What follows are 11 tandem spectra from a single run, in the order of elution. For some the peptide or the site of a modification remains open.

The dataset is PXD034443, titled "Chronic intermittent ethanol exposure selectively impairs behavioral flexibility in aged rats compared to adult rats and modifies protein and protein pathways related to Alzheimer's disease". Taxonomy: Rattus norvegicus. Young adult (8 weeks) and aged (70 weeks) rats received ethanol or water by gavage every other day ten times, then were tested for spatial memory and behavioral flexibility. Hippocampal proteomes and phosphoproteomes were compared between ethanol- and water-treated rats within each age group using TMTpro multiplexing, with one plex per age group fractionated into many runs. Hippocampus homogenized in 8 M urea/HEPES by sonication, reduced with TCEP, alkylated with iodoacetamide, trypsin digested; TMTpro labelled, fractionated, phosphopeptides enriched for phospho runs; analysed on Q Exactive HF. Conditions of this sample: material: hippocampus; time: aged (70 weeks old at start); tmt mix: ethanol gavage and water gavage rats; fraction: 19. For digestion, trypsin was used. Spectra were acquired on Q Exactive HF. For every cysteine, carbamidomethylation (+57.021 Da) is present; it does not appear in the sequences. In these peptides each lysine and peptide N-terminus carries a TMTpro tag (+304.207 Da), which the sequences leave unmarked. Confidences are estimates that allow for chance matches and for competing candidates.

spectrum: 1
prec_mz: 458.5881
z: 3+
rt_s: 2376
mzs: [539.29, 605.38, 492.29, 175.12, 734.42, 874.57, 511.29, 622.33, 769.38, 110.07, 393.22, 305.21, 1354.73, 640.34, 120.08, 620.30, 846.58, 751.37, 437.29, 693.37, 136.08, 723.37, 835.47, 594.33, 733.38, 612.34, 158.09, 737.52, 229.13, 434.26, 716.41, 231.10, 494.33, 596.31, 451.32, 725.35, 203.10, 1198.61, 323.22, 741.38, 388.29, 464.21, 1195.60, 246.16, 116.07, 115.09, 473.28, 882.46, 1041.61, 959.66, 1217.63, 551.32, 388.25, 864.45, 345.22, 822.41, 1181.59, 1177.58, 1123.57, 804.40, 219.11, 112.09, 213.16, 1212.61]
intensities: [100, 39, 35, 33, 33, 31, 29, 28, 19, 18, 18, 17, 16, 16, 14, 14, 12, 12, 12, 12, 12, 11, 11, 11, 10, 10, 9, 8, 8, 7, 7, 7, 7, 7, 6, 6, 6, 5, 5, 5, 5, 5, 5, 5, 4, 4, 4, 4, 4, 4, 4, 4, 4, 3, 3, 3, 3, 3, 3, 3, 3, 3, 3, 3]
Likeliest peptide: D[Dehydrated]HTEIVFAR
How sure: good, 90%
Molecular formula: C56[13C]7H97N15[15N]2O17
Bond coverage: 7 of 8
Neutral mass: 1372.742 Da
Peak labels:
b2 539.29
y5 605.38
y4 492.29
y1 175.12
y6 734.42
a2 511.29
b3-18 622.33
b4 769.38
H immonium 110.07
y3 393.22
intact tag 305.21
b3 640.34
F immonium 120.08
b4-18 751.37
y7 835.47
a3 612.34
y1-17 158.09
y2-17 229.13
y6-18 716.41
int TE 231.10
int TE-28 203.10
a4 741.38
y2 246.16
b5 882.46
b5-18 864.45
int FA 219.11
R-17 immonium 112.09
int IV 213.16

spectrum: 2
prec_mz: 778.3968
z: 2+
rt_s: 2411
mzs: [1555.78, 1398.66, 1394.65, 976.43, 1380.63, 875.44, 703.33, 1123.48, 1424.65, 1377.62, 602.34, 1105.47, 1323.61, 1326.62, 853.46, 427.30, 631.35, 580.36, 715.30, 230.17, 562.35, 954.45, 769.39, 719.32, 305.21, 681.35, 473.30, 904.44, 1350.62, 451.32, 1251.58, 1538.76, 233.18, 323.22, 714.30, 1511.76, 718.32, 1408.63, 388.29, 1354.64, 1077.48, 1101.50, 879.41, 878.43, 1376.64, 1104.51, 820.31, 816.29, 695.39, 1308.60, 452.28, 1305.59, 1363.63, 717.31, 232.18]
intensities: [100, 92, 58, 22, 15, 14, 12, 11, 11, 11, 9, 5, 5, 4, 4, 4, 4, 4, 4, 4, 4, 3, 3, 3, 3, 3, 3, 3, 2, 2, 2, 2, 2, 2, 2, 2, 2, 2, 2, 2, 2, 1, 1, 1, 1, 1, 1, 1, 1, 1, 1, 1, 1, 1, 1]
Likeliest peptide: FNDGTDEK and a sodium ion in place of a proton (+21.982 Da), position not fixed by the fragments
How sure: tentative, 40%
Neutral mass: 1554.779 Da
Peak labels:
precursor 1555.78
b6 976.43
b3 703.33
b7 1105.47
y5 853.46
y2 580.36
y2-18 562.35
precursor-18^2 769.39
intact tag 305.21
y1 451.32
a7 1077.48
y7 1104.51
y3 695.39
b1 452.28

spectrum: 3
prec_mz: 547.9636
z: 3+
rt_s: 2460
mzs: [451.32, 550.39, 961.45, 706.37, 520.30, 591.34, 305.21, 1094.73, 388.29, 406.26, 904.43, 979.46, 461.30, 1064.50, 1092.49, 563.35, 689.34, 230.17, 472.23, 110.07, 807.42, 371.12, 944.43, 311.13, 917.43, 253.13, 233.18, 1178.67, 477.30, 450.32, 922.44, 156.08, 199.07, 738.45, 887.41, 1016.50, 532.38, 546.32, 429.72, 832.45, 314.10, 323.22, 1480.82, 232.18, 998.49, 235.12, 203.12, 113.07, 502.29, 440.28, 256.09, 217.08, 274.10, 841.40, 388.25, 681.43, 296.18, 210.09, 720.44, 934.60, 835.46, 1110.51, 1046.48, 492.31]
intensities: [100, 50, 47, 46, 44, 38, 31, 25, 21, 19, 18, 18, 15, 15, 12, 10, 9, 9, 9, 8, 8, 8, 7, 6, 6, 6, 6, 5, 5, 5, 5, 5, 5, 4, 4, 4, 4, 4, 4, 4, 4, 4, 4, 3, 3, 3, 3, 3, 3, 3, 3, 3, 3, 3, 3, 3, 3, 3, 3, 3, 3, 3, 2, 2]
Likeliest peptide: no reliable match
Neutral mass: 1640.869 Da

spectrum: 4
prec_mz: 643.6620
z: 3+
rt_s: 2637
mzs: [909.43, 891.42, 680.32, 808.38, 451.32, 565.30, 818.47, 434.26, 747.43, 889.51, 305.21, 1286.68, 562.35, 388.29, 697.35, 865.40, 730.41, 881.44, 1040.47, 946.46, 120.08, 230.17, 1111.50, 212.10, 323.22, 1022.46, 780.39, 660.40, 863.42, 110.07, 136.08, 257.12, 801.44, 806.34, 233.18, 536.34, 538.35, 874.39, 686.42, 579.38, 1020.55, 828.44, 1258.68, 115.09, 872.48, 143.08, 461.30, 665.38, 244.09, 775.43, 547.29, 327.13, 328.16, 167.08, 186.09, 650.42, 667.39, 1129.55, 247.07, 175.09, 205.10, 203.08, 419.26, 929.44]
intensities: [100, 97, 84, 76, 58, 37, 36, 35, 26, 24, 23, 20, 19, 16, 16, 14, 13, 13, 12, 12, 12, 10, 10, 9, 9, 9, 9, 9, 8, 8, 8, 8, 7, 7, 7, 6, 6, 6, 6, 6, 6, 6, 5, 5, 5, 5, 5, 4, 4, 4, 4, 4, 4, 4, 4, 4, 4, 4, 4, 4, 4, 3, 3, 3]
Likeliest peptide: not identified
Neutral mass: 1927.964 Da

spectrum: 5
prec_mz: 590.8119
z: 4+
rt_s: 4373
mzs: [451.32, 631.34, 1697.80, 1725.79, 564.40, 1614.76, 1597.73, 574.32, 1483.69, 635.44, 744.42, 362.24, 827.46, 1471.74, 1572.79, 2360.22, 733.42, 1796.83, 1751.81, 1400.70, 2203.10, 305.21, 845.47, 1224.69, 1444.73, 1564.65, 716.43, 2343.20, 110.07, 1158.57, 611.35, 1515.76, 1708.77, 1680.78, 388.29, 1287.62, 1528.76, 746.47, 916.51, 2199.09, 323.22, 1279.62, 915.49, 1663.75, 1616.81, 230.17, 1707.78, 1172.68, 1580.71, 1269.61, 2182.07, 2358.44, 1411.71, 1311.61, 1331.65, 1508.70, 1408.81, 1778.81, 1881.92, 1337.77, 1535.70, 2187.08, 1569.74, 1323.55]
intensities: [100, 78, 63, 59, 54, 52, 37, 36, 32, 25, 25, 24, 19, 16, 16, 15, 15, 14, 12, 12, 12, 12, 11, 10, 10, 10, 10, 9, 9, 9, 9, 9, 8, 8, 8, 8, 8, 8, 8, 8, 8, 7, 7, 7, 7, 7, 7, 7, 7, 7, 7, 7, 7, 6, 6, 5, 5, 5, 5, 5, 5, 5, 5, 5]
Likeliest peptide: GPDGLTALEATDNQAIK with a calcium ion in place of two protons (+37.947 Da); the site is not settled
How sure: good, 90%
Neutral mass: 2359.218 Da
Peak labels:
y1 451.32
b4 631.34
a14 1697.80
b14 1725.79
y2 564.40
b13 1597.73
b3 574.32
b12 1483.69
y3 635.44
b5 744.42
b1 362.24
b6-18 827.46
precursor 2360.22
b15 1796.83
intact tag 305.21
b6 845.47
y10 1444.73
a5 716.43
y11 1515.76
b14-17 1708.77
y4-17 746.47
b7 916.51
y12 1616.81
b14-18 1707.78
b13-17 1580.71
y9 1331.65
b15-18 1778.81
a13 1569.74

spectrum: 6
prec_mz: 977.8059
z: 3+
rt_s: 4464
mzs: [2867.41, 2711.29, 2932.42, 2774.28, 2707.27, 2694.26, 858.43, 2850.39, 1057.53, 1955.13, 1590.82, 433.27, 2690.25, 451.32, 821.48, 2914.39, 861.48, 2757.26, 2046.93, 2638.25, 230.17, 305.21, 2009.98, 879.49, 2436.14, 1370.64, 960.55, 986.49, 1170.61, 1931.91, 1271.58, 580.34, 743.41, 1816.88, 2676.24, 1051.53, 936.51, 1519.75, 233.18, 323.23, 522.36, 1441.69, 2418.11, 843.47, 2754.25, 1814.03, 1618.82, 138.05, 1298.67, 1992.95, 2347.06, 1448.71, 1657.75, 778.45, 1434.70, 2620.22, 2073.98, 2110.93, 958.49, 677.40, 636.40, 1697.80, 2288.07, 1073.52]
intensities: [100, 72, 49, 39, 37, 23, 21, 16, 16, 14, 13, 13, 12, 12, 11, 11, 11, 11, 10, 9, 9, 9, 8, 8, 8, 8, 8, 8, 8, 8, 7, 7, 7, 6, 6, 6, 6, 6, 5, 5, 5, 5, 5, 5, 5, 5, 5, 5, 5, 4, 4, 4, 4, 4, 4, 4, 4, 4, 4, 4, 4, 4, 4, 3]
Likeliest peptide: unknown
Neutral mass: 2930.396 Da

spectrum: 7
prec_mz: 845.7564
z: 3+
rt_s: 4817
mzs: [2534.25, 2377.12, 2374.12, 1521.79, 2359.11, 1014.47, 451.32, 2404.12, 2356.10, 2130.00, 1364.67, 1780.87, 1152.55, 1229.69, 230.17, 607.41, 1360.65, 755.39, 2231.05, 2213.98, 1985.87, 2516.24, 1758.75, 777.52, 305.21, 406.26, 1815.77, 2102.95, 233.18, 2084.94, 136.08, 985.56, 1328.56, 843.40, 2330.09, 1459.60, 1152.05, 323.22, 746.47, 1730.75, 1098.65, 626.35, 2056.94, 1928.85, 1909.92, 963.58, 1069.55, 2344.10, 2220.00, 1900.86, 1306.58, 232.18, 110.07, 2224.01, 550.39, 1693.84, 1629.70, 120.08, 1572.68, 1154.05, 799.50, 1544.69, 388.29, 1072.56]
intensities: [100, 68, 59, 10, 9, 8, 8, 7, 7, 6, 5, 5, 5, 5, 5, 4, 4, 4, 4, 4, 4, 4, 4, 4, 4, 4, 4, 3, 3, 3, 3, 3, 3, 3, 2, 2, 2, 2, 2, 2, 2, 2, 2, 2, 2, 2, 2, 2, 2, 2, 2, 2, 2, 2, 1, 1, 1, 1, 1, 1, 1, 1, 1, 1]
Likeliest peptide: TGYESGDYEMLGEGLGVK with a sodium ion in place of a proton (+21.982 Da); the site is not settled
How sure: good, 90%
Neutral mass: 2534.247 Da
Peak labels:
y11 1521.79
b7 1014.47
y1 451.32
y17 2130.00
y14 1780.87
y3 607.41
b4 755.39
b16 1985.87
b13 1758.75
y5 777.52
intact tag 305.21
b1 406.26
b14 1815.77
b17 2084.94
Y immonium 136.08
b9 1328.56
b10 1459.60
a13 1730.75
b3 626.35
a17 2056.94
b15 1928.85
y15 1909.92
y7 963.58
a15 1900.86
y2 550.39
y13 1693.84
b12 1629.70
b11 1572.68
a11 1544.69

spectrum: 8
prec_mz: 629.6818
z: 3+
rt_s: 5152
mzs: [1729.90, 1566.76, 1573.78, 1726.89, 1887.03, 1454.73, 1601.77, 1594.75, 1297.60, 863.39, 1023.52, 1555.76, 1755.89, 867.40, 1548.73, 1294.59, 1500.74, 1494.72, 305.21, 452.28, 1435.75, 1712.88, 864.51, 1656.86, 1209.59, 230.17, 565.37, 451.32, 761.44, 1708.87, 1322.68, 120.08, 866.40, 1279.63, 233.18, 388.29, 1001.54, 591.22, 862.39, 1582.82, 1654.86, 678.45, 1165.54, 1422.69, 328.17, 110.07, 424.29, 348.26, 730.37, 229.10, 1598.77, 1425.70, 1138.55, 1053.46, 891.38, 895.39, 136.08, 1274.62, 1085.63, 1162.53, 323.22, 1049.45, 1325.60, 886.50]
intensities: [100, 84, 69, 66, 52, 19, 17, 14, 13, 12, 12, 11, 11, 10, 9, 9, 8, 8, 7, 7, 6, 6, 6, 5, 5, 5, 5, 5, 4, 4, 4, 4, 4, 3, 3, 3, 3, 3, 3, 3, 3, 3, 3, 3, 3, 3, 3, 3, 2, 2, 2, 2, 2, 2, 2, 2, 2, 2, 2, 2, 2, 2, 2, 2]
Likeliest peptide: FLLADNLYCK plus a sodium ion in place of a proton (+21.982 Da), site not determined
How sure: tentative, 40%
Neutral mass: 1886.024 Da
Peak labels:
precursor 1887.03
intact tag 305.21
b1 452.28
y9 1435.75
y7 1209.59
b2 565.37
y1 451.32
y8 1322.68
F immonium 120.08
y5 1001.54
b3 678.45
a1 424.29
y6 1138.55
Y immonium 136.08
b5 886.50

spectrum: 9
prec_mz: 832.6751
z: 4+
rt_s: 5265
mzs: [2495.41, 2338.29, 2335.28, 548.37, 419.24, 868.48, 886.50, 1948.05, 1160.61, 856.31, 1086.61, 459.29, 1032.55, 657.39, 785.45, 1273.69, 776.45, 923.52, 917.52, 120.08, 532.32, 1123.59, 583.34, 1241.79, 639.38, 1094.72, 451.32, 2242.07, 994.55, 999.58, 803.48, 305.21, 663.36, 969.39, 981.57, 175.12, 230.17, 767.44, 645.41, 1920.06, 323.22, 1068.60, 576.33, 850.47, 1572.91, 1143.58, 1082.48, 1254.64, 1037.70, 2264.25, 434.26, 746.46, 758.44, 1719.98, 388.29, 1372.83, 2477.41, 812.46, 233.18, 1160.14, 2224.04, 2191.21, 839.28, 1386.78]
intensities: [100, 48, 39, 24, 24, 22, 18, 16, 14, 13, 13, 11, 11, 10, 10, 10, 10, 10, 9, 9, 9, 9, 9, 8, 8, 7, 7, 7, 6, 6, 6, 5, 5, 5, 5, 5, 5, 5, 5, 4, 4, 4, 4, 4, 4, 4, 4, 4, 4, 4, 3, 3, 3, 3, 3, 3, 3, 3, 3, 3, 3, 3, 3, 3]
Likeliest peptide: PGPTQTLSPN[Deamidated]GENNNDIIQDNGTIIPFR
How sure: tentative, 55%
Alternative assignments: PGPTQTLSPNGEN[Deamidated]NNDIIQDNGTIIPFR - speculative, 10%; PGPTQTLSPNGENN[Deamidated]NDIIQDNGTIIPFR - speculative, 10%; PGPTQTLSPNGENNN[Deamidated]DIIQDNGTIIPFR - speculative, 10%
Neutral mass: 3326.671 Da
Peak labels for the leading candidate:
y3 419.24
b6-18 868.48
b6 886.50
y10 1160.61
b8 1086.61
b2 459.29
y9 1032.55
b4 657.39
b5 785.45
y11 1273.69
y8 917.52
F immonium 120.08
y4 532.32
b4-18 639.38
y20 2242.07
b7 999.58
y7 803.48
intact tag 305.21
b7-18 981.57
y1 175.12
b5-18 767.44
y5 645.41
b8-18 1068.60
y10-17 1143.58
y6 746.46
y12 1386.78

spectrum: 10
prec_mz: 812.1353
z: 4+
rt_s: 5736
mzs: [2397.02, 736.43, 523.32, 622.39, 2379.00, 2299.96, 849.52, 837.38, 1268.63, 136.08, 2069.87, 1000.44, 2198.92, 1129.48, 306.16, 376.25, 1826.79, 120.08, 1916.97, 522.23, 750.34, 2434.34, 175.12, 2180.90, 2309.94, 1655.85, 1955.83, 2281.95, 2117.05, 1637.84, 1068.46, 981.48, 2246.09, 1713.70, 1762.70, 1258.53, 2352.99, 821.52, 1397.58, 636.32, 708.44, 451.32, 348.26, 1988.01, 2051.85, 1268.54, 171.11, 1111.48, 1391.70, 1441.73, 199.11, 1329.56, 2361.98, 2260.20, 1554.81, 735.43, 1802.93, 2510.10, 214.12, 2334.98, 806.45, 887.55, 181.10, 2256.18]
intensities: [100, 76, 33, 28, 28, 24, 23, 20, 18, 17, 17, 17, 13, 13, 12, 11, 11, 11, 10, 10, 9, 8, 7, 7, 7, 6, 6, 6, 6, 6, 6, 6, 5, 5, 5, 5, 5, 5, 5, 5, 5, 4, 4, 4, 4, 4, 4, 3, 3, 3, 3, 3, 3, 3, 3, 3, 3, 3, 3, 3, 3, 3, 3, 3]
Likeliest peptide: AFVNLPTENELTFNAEEYSDISEMR and a sodium ion in place of a proton (+21.982 Da), position not fixed by the fragments
How sure: good, 90%
Neutral mass: 3244.512 Da
Peak labels:
y20 2397.02
b4 736.43
b2 523.32
b3 622.39
y20-18 2379.00
y19 2299.96
b5 849.52
y7 837.38
Y immonium 136.08
y17 2069.87
y8 1000.44
y18 2198.92
y9 1129.48
y2 306.16
b1 376.25
F immonium 120.08
b14 1916.97
y4 522.23
y6 750.34
y1 175.12
y18-18 2180.90
b12 1655.85
y16 1955.83
y19-18 2281.95
b16 2117.05
b12-18 1637.84
b17 2246.09
y10 1258.53
a5 821.52
a4 708.44
a1 348.26
b15 1988.01
y17-18 2051.85
int PT-28 171.11
y9-18 1111.48
b10 1441.73
int PT 199.11
y11 1329.56
b11 1554.81
b13 1802.93
y21 2510.10
int VN 214.12
int PT-18 181.10

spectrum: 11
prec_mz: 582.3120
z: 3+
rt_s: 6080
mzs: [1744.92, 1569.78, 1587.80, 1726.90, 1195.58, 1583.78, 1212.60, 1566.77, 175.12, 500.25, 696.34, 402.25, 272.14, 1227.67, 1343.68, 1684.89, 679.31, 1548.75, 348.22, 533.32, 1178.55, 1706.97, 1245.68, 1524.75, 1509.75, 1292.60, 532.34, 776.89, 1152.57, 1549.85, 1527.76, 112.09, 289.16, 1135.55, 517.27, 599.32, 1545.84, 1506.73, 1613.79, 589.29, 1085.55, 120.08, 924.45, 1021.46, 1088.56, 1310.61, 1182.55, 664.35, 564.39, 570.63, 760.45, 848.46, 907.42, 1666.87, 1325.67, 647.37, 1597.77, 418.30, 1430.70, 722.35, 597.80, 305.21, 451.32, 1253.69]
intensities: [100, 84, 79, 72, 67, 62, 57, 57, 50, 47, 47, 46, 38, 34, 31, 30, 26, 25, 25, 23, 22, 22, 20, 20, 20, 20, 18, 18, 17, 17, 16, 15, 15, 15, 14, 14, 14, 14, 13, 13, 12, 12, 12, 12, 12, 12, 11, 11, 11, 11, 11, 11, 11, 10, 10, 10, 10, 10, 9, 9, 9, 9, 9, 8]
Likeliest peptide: unknown
Neutral mass: 1743.914 Da